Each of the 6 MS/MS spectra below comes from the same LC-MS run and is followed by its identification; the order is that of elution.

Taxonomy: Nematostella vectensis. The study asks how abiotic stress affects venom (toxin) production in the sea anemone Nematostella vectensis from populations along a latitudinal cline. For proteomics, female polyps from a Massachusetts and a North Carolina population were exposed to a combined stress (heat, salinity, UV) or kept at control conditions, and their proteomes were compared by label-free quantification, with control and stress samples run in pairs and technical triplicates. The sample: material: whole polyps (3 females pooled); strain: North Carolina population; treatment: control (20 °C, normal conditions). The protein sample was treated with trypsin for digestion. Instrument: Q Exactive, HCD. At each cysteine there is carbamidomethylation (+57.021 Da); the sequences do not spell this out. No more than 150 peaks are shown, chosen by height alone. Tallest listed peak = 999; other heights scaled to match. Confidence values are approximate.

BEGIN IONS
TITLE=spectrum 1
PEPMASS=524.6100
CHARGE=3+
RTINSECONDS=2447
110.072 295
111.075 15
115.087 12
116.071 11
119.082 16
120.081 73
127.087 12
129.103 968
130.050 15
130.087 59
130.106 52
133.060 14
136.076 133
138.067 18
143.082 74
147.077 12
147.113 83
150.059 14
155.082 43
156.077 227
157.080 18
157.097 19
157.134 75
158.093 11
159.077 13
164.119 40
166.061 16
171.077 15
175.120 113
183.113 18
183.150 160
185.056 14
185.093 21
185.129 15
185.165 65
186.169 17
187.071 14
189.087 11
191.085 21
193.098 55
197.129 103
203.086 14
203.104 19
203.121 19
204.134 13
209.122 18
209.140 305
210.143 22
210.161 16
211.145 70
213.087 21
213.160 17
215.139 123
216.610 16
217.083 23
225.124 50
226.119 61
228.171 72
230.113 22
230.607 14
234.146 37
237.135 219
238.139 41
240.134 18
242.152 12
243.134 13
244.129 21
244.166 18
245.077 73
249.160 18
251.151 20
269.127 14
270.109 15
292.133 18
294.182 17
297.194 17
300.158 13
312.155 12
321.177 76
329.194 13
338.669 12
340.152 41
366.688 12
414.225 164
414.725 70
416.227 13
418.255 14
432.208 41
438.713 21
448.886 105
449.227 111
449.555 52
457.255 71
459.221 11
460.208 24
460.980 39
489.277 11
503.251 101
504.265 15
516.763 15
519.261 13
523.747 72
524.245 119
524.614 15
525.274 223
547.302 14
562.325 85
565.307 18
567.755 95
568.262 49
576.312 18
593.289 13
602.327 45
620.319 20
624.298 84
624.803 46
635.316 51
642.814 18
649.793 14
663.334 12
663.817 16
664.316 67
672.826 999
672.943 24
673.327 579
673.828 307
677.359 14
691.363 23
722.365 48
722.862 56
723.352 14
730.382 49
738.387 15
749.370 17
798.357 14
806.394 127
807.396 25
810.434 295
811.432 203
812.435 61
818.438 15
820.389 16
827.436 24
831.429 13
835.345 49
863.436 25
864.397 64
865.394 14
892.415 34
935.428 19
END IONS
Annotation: 175.120: y1 +R, 418.255: y3 +SR, 547.302: y4 +E, 338.669: y5(2+) +E, 438.713: y7(2+) +AE, 567.755: y9(2+) +EE, 624.298: y10(2+) +L, 672.826: y11(2+) +P, 448.886: y11(3+), 722.365: y12(2+) +V, 228.171: b2 +KV, 158.093: y1-NH3, 663.817: y11-H2O(2+), 664.316: y11-NH3(2+), 210.161: b2-H2O, 211.145: b2-NH3, 568.262: y9(2+) 13C, 624.803: y10(2+) 13C, 673.327: y11(2+) 13C, 673.828: y11(2+) 13C2, 722.862: y12(2+) 13C
Candidate: KVPLEEAEEESRR, 0.99
Formula: C65H110N20O25 | Error: +8.3 ppm | Backbone bonds with an ion: 9 of 12 | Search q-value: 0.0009

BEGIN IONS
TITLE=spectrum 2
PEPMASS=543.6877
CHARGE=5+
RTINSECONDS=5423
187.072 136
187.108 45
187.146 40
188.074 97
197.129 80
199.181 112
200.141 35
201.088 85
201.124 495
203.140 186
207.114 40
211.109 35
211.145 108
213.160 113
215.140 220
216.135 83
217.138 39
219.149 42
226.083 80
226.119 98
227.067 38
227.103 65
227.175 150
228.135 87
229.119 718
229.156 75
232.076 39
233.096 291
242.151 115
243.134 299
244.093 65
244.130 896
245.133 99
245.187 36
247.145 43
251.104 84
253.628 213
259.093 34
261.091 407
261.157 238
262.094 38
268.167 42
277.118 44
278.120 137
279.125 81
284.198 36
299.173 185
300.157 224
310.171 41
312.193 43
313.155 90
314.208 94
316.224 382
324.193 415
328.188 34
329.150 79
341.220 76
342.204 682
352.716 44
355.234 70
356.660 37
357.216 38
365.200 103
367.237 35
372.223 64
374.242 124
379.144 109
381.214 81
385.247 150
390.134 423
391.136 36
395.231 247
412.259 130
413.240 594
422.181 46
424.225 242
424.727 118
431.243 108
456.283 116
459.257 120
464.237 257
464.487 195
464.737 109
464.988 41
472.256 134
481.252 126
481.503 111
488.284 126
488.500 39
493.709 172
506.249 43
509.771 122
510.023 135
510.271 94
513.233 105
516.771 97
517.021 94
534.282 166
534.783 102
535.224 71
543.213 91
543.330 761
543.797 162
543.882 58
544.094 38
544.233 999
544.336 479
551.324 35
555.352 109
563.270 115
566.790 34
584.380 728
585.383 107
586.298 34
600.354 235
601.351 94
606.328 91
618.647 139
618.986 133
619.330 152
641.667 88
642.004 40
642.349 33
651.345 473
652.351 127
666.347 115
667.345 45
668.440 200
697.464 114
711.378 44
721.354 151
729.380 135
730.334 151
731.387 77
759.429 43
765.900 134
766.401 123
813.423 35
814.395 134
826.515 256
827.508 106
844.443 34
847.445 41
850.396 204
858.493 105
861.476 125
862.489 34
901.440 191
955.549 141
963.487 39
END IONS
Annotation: 261.157: y2 +NK, 374.242: y3 +L, 488.284: y4 +N, 651.345: y5 +Y, 861.476: y7 +PL, 431.243: y7(2+), 506.249: b4, 253.628: b4(2+), 619.330: b5 +L, 310.171: b5(2+), 207.114: b5(3+), 847.445: b7 +ID, 424.225: b7(2+), 563.270: b9(2+) +YD, 618.647: b15(3+), 244.130: y2-NH3, 357.216: y3-NH3, 844.443: y7-NH3, 187.108: b3-H2O(2+), 245.133: y2-NH3 13C, 424.727: b7(2+) 13C, 618.986: b15(3+) 13C, 652.351: y5 13C
Candidate: HRPDLIDYDSLRKEDPLYNLNK, 0.90
Formula: C120H188N34O38 | Error: +7.3 ppm | Backbone bonds with an ion: 9 of 21 | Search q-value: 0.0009
Probably mixed in: MEEIPLLNK/2 at m/z 543.80, with 261.091: b2, 390.134: b3, 584.380: y5, 697.464: y6, 955.549: y8

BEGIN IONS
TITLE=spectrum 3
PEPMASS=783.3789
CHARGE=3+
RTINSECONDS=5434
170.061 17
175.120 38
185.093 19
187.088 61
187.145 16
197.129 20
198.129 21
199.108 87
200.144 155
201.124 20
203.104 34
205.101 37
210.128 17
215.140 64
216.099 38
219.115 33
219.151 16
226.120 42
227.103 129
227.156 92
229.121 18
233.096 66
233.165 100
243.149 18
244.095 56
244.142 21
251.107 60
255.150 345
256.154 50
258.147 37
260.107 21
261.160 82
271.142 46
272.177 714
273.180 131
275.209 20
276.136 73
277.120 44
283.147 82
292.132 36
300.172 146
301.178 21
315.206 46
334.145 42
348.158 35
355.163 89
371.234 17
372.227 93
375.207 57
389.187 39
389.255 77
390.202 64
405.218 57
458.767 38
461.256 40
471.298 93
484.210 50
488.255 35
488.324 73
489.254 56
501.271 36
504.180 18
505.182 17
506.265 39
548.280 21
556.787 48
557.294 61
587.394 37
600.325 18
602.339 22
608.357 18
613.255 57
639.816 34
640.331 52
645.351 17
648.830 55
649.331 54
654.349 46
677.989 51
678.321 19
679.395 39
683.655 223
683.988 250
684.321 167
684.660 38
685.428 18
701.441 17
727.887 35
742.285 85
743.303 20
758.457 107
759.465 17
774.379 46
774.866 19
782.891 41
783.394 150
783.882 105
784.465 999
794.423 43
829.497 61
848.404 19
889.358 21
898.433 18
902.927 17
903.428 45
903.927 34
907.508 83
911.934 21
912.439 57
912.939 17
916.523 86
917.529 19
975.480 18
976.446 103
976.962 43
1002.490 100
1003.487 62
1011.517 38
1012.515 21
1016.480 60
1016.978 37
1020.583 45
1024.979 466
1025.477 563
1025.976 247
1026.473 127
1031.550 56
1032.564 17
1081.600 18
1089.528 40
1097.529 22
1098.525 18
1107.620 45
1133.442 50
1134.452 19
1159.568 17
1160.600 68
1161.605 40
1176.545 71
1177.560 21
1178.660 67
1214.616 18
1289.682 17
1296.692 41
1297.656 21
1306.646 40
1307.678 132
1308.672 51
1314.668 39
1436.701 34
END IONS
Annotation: 275.209: y2 +KK, 389.255: y3 +N, 488.324: y4 +V, 587.394: y5 +V, 701.441: y6 +N, 758.457: y7 +G, 829.497: y8 +A, 916.523: y9 +S, 458.767: y9(2+), 1031.550: y10 +D, 1160.600: y11 +E, 1307.678: y12 +F, 654.349: y12(2+), 1436.701: y13 +E, 911.934: y16(2+) +QEE, 976.446: y17(2+) +E, 1024.979: y18(2+) +P, 683.655: y18(3+), 300.172: b2 +WL, 372.227: y3-NH3, 471.298: y4-NH3, 1289.682: y12-H2O, 774.379: y14-H2O(2+), 774.866: y14-NH3(2+), 902.927: y16-H2O(2+), 903.428: y16-NH3(2+), 1016.480: y18-NH3(2+), 272.177: a2, 216.099: internal SAG, 271.142: internal GNV, 355.163: internal PEQ, 484.210: internal PEQE, 613.255: internal PEQEE, 273.180: a2 13C, 301.178: b2 13C, 683.988: y18(3+) 13C, 684.321: y18(3+) 13C2, 684.660: y18(3+) 13C3, 759.465: y7 13C, 903.927: y16-NH3(2+) 13C, 917.529: y9 13C, 1016.978: y18-NH3(2+) 13C, 1025.477: y18(2+) 13C, 1025.976: y18(2+) 13C2, 1026.473: y18(2+) 13C3, 1161.605: y11 13C, 1308.672: y12 13C
Candidate: WLPEQEEEFEDSAGNVVNKK, 0.99
Formula: C103H154N26O37 | Error: +7.7 ppm | Backbone bonds with an ion: 15 of 19 | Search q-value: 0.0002

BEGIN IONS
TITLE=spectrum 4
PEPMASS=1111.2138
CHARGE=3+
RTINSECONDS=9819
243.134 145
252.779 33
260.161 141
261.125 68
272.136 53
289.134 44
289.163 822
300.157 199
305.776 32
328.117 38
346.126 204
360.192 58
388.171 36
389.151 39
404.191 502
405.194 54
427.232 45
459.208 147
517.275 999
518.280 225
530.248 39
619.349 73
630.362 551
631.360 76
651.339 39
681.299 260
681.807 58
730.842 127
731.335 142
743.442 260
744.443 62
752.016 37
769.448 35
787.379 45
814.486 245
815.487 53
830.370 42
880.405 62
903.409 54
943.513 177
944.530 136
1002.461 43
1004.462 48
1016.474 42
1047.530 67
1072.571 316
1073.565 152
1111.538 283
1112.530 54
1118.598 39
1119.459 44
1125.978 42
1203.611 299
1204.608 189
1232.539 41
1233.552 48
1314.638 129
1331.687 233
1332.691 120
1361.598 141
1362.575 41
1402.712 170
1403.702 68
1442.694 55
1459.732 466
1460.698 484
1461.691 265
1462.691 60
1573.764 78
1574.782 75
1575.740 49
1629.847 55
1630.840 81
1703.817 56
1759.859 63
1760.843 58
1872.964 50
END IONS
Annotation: 289.163: y2 +NR, 404.191: y3 +D, 517.275: y4 +L, 630.362: y5 +I, 743.442: y6 +L, 814.486: y7 +A, 943.513: y8 +E, 1072.571: y9 +E, 1203.611: y10 +M, 1331.687: y11 +Q, 1402.712: y12 +A, 1459.732: y13 +G, 1629.847: y15 +GL, 346.126: b3 +DTE, 459.208: b4 +I, 530.248: b5 +A, 1119.459: b10, 1232.539: b11 +L, 1361.598: b12 +E, 681.299: b12(2+), 730.842: b13(2+) +V, 1573.764: b14 +I, 787.379: b14(2+), 880.405: b16(2+) +EG, 272.136: y2-NH3, 1314.638: y11-NH3, 1442.694: y13-NH3, 328.117: b3-H2O, 243.134: internal EI, 289.134: internal CK, 300.157: internal IAD, 389.151: internal QME, 405.194: y3 13C, 518.280: y4 13C, 631.360: y5 13C, 681.807: b12(2+) 13C, 744.443: y6 13C, 815.487: y7 13C, 1073.565: y9 13C, 1204.608: y10 13C, 1233.552: b11 13C, 1332.691: y11 13C, 1630.840: y15 13C
Candidate: DTEIADCKADLEVIEGLGAQMEEALILDNR, 0.99
Formula: C139H231N37O53S2 | Error: +7.1 ppm | Backbone bonds with an ion: 22 of 29 | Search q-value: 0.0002

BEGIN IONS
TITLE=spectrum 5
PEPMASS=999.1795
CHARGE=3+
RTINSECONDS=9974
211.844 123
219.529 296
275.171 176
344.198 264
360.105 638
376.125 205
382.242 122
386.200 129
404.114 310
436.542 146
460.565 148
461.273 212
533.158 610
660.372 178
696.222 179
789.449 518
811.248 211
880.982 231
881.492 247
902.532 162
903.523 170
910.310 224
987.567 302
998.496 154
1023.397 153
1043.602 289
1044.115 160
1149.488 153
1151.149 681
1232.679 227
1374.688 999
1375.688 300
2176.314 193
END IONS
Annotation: 275.171: y3 +AGK, 461.273: y5 +SV, 789.449: y9, 902.532: y10 +L, 880.982: y18(2+), 1043.602: y21(2+) +IVL, 404.114: b3 +[+42.0106]-MDD, 533.158: b4 +E, 696.222: b5 +Y, 811.248: b6 +D, 910.310: b7 +V, 1023.397: b8 +I, 360.105: internal DDE, 881.492: y18(2+) 13C
Candidate: [+42.0106]-MDDEYDVIVLGTGLKECILSGALSVAGK, 0.90
Formula: C130H215N31O45S2 | Error: +7.9 ppm | Backbone bonds with an ion: 11 of 27 | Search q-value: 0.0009

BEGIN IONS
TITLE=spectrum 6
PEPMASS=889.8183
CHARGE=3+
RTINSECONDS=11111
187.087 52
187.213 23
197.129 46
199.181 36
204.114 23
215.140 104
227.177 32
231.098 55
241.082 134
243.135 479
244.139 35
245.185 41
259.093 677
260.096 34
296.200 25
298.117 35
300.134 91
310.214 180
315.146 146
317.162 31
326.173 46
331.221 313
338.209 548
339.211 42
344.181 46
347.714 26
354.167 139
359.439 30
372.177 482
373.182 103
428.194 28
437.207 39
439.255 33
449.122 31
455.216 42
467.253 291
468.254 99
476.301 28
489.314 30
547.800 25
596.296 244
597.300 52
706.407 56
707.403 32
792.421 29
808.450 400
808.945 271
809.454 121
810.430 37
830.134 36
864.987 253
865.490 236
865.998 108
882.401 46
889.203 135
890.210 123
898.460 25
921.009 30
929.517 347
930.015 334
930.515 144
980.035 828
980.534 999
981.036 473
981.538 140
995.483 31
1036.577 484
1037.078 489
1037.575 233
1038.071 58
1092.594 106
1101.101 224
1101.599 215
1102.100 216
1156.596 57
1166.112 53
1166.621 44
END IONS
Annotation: 331.221: y2 +RR, 706.407: y5 +FLD, 1092.594: y9, 808.450: y14(2+), 864.987: y15(2+) +L, 929.517: y16(2+) +E, 980.035: y17(2+) +T, 1036.577: y18(2+) +L, 1101.101: y19(2+) +E, 338.209: b3 +[-17.0265]-QII, 467.253: b4 +E, 596.296: b5 +E, 810.430: b7 +LT, 921.009: y16-NH3(2+), 792.421: b7-H2O, 197.129: a2, 310.214: a3, 439.255: a4, 199.181: internal II-CO, 215.140: internal LT, 227.177: internal II, 231.098: internal TE, 241.082: internal EE-H2O, 243.135: internal IE, 259.093: internal EE, 296.200: internal PVV, 326.173: internal ELT-H2O, 344.181: internal ELT, 354.167: internal IEE-H2O, 372.177: internal IEE, 244.139: internal IE 13C, 260.096: internal EE 13C, 339.211: b3 13C, 373.182: internal IEE 13C, 468.254: b4 13C, 597.300: b5 13C, 808.945: y14(2+) 13C, 809.454: y14(2+) 13C2, 865.490: y15(2+) 13C, 865.998: y15(2+) 13C2, 930.015: y16(2+) 13C, 930.515: y16(2+) 13C2, 980.534: y17(2+) 13C, 981.036: y17(2+) 13C2, 981.538: y17(2+) 13C3, 1037.078: y18(2+) 13C, 1037.575: y18(2+) 13C2, 1038.071: y18(2+) 13C3, 1101.599: y19(2+) 13C, 1102.100: y19(2+) 13C2
Candidate: [-17.0265]-QIIEELTELPVVVELASDFLDRR, 0.90
Formula: C120H195N29O39 | Error: +6.1 ppm | Backbone bonds with an ion: 10 of 22 | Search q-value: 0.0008